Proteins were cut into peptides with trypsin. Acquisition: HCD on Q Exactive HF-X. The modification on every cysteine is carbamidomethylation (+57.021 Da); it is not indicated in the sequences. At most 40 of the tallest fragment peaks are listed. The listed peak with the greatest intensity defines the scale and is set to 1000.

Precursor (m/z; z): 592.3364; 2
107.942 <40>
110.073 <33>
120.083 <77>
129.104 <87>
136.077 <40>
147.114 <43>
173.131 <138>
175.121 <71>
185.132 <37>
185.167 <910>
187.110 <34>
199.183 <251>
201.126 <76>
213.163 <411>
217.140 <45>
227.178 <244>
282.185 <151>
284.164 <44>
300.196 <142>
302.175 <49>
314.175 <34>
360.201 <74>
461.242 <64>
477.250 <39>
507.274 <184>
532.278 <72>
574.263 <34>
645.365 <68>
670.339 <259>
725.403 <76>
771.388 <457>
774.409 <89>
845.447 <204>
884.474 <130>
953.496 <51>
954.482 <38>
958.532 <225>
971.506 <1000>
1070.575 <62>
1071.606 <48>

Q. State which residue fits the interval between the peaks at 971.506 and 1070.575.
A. The two peaks differ by 99.069; this matches valine (V), residue mass 99.068.

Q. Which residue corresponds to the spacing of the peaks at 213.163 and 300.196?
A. A residue mass of 87.032, that of serine (S), matches the observed gap of 87.033.

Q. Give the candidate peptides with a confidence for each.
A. LVSLTYFANR
Conf.: 0.99
Lower-ranked matches: none in contention

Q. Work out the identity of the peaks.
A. 120.083: imm F | 136.077: imm Y | 173.131: int SL-28 | 175.121: y1 | 185.167: a2 | 187.110: int VS | 201.126: int SL | 213.163: b2 | 282.185: b3-18 | 284.164: int SLT-18 | 300.196: b3 | 302.175: int SLT | 360.201: y3 | 477.250: y8-18^2 | 507.274: y4 | 670.339: y5 | 771.388: y6 | 884.474: y7 | 953.496: y8-18 | 954.482: y8-17 | 971.506: y8 | 1070.575: y9
Looks chimeric with: ILIAEIAGAGEK, 2+, precursor 592.86. Ions: 147.114: y1 | 227.178: b2 | 461.242: y5 | 532.278: y6 | 645.365: y7 | 774.409: y8 | 845.447: y9 | 958.532: y10